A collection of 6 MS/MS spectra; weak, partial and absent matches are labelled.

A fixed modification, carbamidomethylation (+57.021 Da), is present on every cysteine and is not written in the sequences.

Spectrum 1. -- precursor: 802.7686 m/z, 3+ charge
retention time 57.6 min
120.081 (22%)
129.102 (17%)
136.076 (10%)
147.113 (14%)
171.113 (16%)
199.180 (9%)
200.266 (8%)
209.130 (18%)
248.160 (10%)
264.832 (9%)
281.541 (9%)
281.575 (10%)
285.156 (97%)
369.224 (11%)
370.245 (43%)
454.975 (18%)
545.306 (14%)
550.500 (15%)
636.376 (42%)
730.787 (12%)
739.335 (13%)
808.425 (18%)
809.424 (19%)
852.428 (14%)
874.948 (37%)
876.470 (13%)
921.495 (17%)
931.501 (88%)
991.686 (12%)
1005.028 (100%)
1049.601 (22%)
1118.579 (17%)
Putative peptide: LGNLFLNEDLEVKIGDFGLATK
ID confidence: 99%
Modifications: none
Share of listed intensity explained: 71%
Backbone bonds with an ion: 11 of 21
Residues whose order the peaks leave open: L1-G2, N7-V12, G15-D16, F17-A20
Annotation: 1005.03 y18^2+, 285.16 b3, 931.50 y17^2+, 636.38 y6, 874.95 y16^2+, 120.08 imm(F), 1049.60 y10, 809.42 y15-NH3^2+, 808.43 y8, 129.10 y1-H2O, 921.50 y9, 1118.58 y20^2+, 171.11 b2, 545.31 b5, 147.11 y1, 248.16 y2

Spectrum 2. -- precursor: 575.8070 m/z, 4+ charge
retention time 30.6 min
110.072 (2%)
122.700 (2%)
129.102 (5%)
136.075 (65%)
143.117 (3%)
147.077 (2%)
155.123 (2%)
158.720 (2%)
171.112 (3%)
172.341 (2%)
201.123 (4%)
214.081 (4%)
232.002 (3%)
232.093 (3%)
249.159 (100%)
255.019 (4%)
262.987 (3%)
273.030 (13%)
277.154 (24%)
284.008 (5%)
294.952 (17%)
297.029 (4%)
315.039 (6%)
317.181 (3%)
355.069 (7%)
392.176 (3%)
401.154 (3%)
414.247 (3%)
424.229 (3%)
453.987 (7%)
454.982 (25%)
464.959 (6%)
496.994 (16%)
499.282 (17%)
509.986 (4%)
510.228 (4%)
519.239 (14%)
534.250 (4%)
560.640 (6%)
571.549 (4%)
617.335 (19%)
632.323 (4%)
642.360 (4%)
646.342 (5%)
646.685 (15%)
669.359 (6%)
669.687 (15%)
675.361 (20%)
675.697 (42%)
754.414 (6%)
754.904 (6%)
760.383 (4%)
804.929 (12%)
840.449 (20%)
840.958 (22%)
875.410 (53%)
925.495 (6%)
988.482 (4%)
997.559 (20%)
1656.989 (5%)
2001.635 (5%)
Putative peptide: YLSSGIATSHSAKPPTHKYVR
ID confidence: 90%
Modifications: none
Share of listed intensity explained: 59%
Backbone bonds with an ion: 8 of 20
Residues whose order the peaks leave open: Y1-L2, G5-I6, S9-H10, S11-K13, P14-R21
Annotation: 249.16 a2, 136.08 imm(Y), 675.70 y19^3+ iso1, 277.15 b2, 840.96 y15^2+ iso1, 997.56 y8, 840.45 y15^2+, 675.36 y19^3+, 617.34 y17^3+, 499.28 y8^2+, 804.93 y14^2+, 925.50 y17^2+, 560.64 y15^3+, 754.41 y13^2+, 646.34 y18^3+, 571.55 precursor-NH3^4+, 642.36 y11^2+, 214.08 internal-SSG-H2O, 201.12 internal-LS, 424.23 internal-HSAK, 171.11 internal-GI, 143.12 internal-GI-CO, 232.09 internal-SSG, 110.07 imm(H)

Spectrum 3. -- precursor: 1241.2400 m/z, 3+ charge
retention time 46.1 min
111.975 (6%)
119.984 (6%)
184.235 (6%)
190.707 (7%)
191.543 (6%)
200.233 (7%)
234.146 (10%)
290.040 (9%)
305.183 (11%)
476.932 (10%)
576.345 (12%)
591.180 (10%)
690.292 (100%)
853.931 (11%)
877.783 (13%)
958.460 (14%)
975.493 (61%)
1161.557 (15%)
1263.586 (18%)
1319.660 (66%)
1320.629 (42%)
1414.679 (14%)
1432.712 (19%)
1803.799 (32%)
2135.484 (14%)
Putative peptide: NSNWESSASKPVSGWGEGGQN(+0.98)EIGTWGNGGNASLASK
ID confidence: 20%
Other contenders: NSNWESSASKPVSGWGEGGQ(+0.98)NEIGTWGNGGNASLASK (confidence 15%); NSNWESSASKPVSGWGEGGQNEIGTWGNGGNASLASK at M+1 (confidence 10%); NSN(+0.98)WESSASKPVSGWGEGGQNEIGTWGNGGNASLASK (confidence 5%)
Annotation (best match): 1319.66 y14, 975.49 y11, 1803.80 b17, 1432.71 y15, 1161.56 y12, 1414.68 y15-H2O, 958.46 y11-NH3, 576.35 y6, 305.18 y3, 234.15 y2

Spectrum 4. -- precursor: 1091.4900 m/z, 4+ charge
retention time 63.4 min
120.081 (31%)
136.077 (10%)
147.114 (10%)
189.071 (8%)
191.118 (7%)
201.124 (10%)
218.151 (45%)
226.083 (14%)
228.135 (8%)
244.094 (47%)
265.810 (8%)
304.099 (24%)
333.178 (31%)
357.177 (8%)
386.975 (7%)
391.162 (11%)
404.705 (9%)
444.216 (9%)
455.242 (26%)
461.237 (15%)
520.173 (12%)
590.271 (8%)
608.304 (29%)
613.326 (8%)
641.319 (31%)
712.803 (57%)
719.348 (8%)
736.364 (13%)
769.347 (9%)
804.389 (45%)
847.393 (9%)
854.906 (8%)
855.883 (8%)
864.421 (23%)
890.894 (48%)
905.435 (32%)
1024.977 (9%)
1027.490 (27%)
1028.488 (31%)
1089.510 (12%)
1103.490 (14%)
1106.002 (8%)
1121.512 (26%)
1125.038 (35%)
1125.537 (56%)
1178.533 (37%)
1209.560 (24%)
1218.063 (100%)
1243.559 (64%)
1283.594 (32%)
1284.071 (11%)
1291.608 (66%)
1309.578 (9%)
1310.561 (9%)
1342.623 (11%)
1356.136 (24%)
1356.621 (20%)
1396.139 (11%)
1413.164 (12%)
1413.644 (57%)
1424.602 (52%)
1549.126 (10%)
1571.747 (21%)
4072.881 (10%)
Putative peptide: AFVHWYTSEGMDINEFGEAENNIHDLVSEYQQFQDAK at M+1
ID confidence: 65%
Other contenders: AFVHWYTSEGMDIN(+0.98)EFGEAENNIHDLVSEYQQFQDAK (confidence 20%)
The 1 Da shift has two readings: isotope or deamidation.
Annotation (best match): 1218.06 y21^2+, 1291.61 y22^2+, 1243.56 y10, 712.80 b12^2+, 1125.54 y19^2+ iso1, 1424.60 b12, 890.89 b15^2+, 244.09 internal-NE, 218.15 y2, 804.39 b6, 1178.53 b10, 1125.04 y19^2+, 905.44 b7, 1028.49 y8 iso1, 641.32 b5, 120.08 imm(F), 333.18 y3, 608.30 y5, 1027.49 y8, 455.24 b4, 1121.51 b9, 304.10 internal-GMD, 1209.56 y21-NH3^2+, 1356.14 y23^2+, 864.42 y7, 461.24 y4, 1103.49 b9-H2O, 226.08 internal-NE-H2O, 736.36 y6, 1089.51 y18^2+, 1413.16 y24^2+, 1342.62 y11, 391.16 internal-NEF, 201.12 y2-NH3, 147.11 y1, 136.08 imm(Y), 847.39 y7-NH3, 444.22 y4-NH3, 1024.98 y17^2+, 1309.58 b11, 769.35 b13^2+, 613.33 a5, 357.18 internal-INE, 189.07 internal-GM, 228.14 internal-IN, 719.35 y6-NH3, 191.12 a2

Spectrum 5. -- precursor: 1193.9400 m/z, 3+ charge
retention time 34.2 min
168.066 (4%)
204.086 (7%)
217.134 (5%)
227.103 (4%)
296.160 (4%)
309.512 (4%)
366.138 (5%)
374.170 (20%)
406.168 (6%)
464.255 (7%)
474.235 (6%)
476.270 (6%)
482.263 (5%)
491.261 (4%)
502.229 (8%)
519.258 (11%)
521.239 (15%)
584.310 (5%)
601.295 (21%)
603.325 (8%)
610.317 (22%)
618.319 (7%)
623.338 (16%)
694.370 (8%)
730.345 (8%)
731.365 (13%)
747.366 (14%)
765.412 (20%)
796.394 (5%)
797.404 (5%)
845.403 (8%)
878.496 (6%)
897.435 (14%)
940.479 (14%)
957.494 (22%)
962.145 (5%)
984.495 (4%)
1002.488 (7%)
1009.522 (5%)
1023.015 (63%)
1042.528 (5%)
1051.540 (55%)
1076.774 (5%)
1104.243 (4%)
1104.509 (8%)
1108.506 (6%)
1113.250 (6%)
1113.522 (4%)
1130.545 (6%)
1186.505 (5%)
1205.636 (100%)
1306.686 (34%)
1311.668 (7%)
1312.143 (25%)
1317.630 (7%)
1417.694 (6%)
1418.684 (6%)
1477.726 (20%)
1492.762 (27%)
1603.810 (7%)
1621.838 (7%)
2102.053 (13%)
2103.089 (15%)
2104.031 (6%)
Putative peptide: ANYGLVEPIPFEFPPTSVQWTPETLAAFDLTK at M+1
ID confidence: 90%
Modifications: none
Share of listed intensity explained: 65%
Backbone bonds with an ion: 14 of 31
Residues whose order the peaks leave open: A1-G4, P8-I9, P10-F13, P14-Q19, P22-T24, D29-K32
Annotation: 1205.64 y11, 1051.54 y19^2+, 1306.69 y12, 1492.76 y13, 957.49 b9, 610.32 internal-PPTSVQ, 601.30 b6-NH3, 1477.73 b13, 374.17 internal-PFE, 765.41 y7, 623.34 y5, 521.24 internal-PFEF, 747.37 b7, 940.48 b9-NH3, 2102.05 y19, 519.26 b5, 603.33 y11^2+, 694.37 y6, 730.35 b7-NH3, 502.23 b5-NH3, 1311.67 y23^2+, 1603.81 y14-NH3, 618.32 b6, 476.27 y4, 406.17 b4, 878.50 y8, 482.26 internal-PPTSV, 584.31 internal-PIPFE, 1042.53 y19-H2O^2+, 491.26 a5, 227.10 internal-EP, 296.16 internal-PPT

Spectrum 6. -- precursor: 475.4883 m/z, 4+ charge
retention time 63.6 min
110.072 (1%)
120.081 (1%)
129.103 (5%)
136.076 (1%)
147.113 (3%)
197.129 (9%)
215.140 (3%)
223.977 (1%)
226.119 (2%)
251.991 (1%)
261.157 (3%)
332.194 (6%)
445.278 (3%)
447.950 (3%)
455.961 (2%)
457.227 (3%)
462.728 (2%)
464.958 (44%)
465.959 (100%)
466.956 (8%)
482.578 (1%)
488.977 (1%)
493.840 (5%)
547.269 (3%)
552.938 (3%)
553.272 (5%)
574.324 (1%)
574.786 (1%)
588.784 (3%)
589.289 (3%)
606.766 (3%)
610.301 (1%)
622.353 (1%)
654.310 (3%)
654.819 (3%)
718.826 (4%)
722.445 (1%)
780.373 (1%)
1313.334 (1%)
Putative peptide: ELPDHYRPWMEIANK
ID confidence: 90%
Modifications: none
Share of listed intensity explained: 19%
Backbone bonds with an ion: 7 of 14
Residues whose order the peaks leave open: E1-L2, D4-M10
Annotation: 332.19 y3, 129.10 y1-H2O, 553.27 y13^3+ iso1, 718.83 b11-H2O^2+, 552.94 y13^3+, 589.29 b9-H2O^2+ iso1, 147.11 y1, 261.16 y2, 445.28 y4, 588.78 b9-H2O^2+, 215.14 a2, 654.31 b10-H2O^2+, 574.32 y5, 110.07 imm(H), 136.08 imm(Y), 780.37 y12^2+

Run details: The sample originates from Homo sapiens. The proteins were cleaved with trypsin. Precursors were fragmented using HCD.